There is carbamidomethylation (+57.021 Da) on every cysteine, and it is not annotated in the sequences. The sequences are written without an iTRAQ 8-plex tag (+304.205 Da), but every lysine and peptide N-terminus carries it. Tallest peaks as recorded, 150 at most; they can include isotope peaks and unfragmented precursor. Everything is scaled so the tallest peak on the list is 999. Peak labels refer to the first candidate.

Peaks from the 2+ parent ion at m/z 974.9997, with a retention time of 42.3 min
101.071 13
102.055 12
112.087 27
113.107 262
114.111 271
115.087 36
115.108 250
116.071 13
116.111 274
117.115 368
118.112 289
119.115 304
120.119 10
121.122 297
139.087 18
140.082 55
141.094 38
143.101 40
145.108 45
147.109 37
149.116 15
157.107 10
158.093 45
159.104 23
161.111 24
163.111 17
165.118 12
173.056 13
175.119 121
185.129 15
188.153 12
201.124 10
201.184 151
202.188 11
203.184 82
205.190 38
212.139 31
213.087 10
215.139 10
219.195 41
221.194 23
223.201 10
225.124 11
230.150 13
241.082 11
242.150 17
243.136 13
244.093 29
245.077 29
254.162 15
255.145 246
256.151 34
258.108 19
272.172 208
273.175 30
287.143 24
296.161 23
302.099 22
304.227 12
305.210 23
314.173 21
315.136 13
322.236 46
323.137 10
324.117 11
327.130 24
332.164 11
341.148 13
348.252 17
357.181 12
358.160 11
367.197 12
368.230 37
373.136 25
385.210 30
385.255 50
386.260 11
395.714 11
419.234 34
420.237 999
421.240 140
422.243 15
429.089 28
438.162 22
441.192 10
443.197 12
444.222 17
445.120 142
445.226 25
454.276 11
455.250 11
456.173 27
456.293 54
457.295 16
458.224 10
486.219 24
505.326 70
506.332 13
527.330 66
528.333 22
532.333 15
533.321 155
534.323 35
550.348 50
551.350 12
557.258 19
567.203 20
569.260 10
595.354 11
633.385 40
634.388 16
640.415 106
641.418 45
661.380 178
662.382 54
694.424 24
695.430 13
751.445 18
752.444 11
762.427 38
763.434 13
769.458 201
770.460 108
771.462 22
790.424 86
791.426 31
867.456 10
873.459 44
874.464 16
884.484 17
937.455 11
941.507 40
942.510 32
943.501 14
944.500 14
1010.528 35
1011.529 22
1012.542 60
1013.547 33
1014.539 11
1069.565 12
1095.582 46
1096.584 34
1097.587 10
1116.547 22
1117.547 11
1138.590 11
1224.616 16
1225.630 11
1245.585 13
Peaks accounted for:
* 175.12 = y1+ +R
* 272.17 = y2+ +P
* 385.26 = y3+ +L
* 456.29 = y4+ +A
* 527.33 = y5+ +A
* 640.42 = y6+ +I
* 769.46 = y7+ +E
* 884.48 = y8+ +D
* 941.51 = y9+ +G
* 1012.54 = y10+ +A
* 420.24 = b1+ +D
* 533.32 = b2+ +L
* 661.38 = b3+ +Q
* 790.42 = b4+ +E
* 937.46 = b5+ +M[+15.9949]
* 157.11 = y1-H2O+
* 158.09 = y1-NH3+
* 254.16 = y2-H2O+
* 255.15 = y2-NH3+
* 368.23 = y3-NH3+
* 751.45 = y7-H2O+
* 867.46 = y8-NH3+
* 1095.58 = y11-CH4SO+
* 1224.62 = y12-CH4SO+
* 873.46 = b5-CH4SO+
* 944.50 = b6-CH4SO+
* 1116.55 = b8-CH4SO+
* 1245.59 = b9-CH4SO+
* 505.33 = a2+
* 633.39 = a3+
* 762.43 = a4+
* 173.06 = internal GD
* 185.13 = internal IA
* 215.14 = internal EI-CO
* 225.12 = internal EI-H2O
* 242.15 = internal LQ
* 243.14 = internal EI
* 244.09 = internal AGD
* 245.08 = internal DE
* 258.11 = internal QE
* 296.16 = internal EIA-H2O
* 302.10 = internal GDE
* 314.17 = internal EIA
* 358.16 = internal DEI
* 373.14 = internal AGDE
* 385.21 = internal EIAA
* 101.07 = imm Q
* 102.06 = imm E
* 112.09 = imm R-NH3
* 305.21 = whole tag
* 113.11 = reporter ion
* 114.11 = reporter ion
* 115.11 = reporter ion
* 116.11 = reporter ion
* 117.12 = reporter ion
* 118.11 = reporter ion
* 119.12 = reporter ion
* 120.12 = reporter ion
* 121.12 = reporter ion
* 256.15 = y2-NH3+ isotope
* 273.18 = y2+ isotope
* 386.26 = y3+ isotope
* 421.24 = b1+ isotope
* 422.24 = b1+ 2nd isotope
* 457.30 = y4+ isotope
* 506.33 = a2+ isotope
* 528.33 = y5+ isotope
* 534.32 = b2+ isotope
* 634.39 = a3+ isotope
* 641.42 = y6+ isotope
* 662.38 = b3+ isotope
* 752.44 = y7-H2O+ isotope
* 763.43 = a4+ isotope
* 770.46 = y7+ isotope
* 771.46 = y7+ 2nd isotope
* 791.43 = b4+ isotope
* 874.46 = b5-CH4SO+ isotope
* 942.51 = y9+ isotope
* 943.50 = y9+ 2nd isotope
* 1013.55 = y10+ isotope
* 1014.54 = y10+ 2nd isotope
* 1096.58 = y11-CH4SO+ isotope
* 1097.59 = y11-CH4SO+ 2nd isotope
* 1117.55 = b8-CH4SO+ isotope
* 1225.63 = y12-CH4SO+ isotope
Peptide call: DLQEM[+15.9949]AGDEIAALPR
Certainty: high
Modified residues: oxidation on M5
Intensity explained: 80%
Backbone bonds with an ion: 14 of 14
From protein: 28S ribosomal protein S14, mitochondrial (Mrps14, A0A8I6AAC9)

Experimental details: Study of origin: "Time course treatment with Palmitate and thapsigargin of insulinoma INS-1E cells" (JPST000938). Organism of origin: Rattus rattus. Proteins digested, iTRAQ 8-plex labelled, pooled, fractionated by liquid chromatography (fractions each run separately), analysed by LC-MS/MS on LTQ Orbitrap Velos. Sample conditions: material: INS-1E insulinoma cells; strain: INS-1E. Protein digestion was performed with trypsin. Mass spectrometer LTQ Orbitrap Velos, fragmentation HCD.